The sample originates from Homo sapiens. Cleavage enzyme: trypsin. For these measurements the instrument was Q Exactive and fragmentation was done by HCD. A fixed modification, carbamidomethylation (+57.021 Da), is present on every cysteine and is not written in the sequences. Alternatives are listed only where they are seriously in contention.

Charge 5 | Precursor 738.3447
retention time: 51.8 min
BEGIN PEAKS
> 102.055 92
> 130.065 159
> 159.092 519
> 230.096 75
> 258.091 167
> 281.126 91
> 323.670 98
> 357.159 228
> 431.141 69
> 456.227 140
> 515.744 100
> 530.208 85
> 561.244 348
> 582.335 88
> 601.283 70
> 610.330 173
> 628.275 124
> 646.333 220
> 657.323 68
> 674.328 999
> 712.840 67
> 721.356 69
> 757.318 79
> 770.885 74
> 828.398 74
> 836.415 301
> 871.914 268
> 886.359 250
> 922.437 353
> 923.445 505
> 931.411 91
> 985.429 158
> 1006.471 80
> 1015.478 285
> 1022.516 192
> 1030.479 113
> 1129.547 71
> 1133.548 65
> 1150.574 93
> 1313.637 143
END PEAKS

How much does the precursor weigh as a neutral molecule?
M = (m/z − 1.00728) × 5 = 3686.687 Da.

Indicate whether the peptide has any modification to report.
Yes. Modification entry: oxidation on M3.

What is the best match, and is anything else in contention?
GRM(+15.99)EAIPCVVGDEEVWTSDVQYQVSPFNHGHK - 99%

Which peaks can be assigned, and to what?
  102.06 imm. E
  159.09 imm. W
  230.10 int(PC-CO)
  258.09 int(PC)
  281.13 b_5++
  357.16 int(PCV)
  431.14 int(GDEE)
  456.23 int(PCVV)
  515.74 b_9++
  561.24 b_5
  610.33 b_6-CH4SO
  628.28 int(PCVVGD)
  646.33 a_6
  657.32 y_11++
  674.33 b_6
  712.84 y_12-NH3++
  721.36 y_12++
  770.89 y_13++
  828.40 y_14++
  836.42 y_7
  871.91 y_15++
  922.44 y_16++
  923.45 y_8
  931.41 b_8
  1006.47 y_17-H2O++
  1015.48 y_17++
  1022.52 y_9
  1030.48 b_9
  1129.55 b_10
  1133.55 y_10-NH3
  1150.57 y_10
  1313.64 y_11

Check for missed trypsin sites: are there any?
The sequence shows 1: after R2.

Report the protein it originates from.
Delta-1-pyrroline-5-carboxylate dehydrogenase, mitochondrial (ALDH4A1, P30038), residues 59 to 90.

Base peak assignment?
The signal at m/z 674.328 corresponds to b_6, namely the first 6 residues (GRMEAI), charge 1+.

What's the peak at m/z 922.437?
What appears at m/z 922.437 is y_16++, namely the last 16 residues (TSDVQYQVSPFNHGHK), charge 2+.